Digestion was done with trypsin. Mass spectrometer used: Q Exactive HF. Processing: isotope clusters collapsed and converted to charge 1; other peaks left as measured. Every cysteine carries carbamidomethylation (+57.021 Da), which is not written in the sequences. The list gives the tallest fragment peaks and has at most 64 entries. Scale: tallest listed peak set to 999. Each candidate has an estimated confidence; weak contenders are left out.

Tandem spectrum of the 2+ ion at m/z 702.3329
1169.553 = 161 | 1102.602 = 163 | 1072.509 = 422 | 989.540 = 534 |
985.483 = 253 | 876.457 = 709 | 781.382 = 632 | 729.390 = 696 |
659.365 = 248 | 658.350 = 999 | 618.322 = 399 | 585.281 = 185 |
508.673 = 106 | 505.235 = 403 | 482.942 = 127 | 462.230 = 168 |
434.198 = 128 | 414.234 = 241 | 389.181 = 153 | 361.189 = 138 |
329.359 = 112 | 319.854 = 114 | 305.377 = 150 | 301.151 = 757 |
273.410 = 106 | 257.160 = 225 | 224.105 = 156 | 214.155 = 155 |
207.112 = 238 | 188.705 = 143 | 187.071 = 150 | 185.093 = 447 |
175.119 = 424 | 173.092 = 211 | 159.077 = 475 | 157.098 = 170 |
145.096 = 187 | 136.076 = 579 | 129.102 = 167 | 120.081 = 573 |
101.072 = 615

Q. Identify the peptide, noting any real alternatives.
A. FSPSGFYIASGDR (99%)

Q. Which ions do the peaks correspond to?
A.
immonium F	120.08
immonium Y	136.08
y1	175.12
a2	207.11
y6-NH3 2+	301.15
int PSGF	389.18
y4	434.20
y5	505.24
y11 2+	585.28
y6	618.32
y7	781.38
y9	985.48
y10	1072.51
y11	1169.55